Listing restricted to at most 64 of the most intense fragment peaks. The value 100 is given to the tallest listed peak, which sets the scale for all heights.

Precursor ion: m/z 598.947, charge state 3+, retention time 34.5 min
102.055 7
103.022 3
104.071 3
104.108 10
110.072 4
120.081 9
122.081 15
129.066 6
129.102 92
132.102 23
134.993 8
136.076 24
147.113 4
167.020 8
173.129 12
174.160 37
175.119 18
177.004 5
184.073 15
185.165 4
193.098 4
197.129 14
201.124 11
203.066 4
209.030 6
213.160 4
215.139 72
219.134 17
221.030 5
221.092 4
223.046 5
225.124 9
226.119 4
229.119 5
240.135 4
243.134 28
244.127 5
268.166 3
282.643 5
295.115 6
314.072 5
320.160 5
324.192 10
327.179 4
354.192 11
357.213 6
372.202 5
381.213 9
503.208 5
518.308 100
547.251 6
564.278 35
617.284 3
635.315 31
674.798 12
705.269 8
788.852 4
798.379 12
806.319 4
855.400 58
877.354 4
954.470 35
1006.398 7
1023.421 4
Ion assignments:
102.06	imm(E)
132.10	y1+
201.12	y2-H2O+
219.13	y2+
503.21	b5+
617.28	b12++
674.80	b13++
705.27	b7+
788.85	b15++
806.32	b8+
877.35	b9+
1006.40	b10+
Best match: SGDKDSDTAEKVDIDSI
Probability correct: 90%
Elemental formula: C72H119N19O34
Calculated monoisotopic mass: 1793.8167 Da
Intensity explained: 12%
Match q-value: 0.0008
Protein match: Uncharacterized protein (BOX15_Mlig000833g2, A0A267GX35)
Order taken from the database: S1-D5, S6-D7, K11-V12, I14-D15
Probable second peptide in the scan: EIVGYAPYER (2+), giving y1+ 175.12, b2+ 243.13, y4+ 564.28, y5+ 635.32, y6+ 798.38, y7+ 855.40, y8+ 954.47

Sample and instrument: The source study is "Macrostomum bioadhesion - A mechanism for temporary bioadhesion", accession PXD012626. The sample under study is from Macrostomum lignano. Sample details: strain: DV1. The proteins underwent trypsin digestion. Instrument and fragmentation method: Q Exactive, HCD.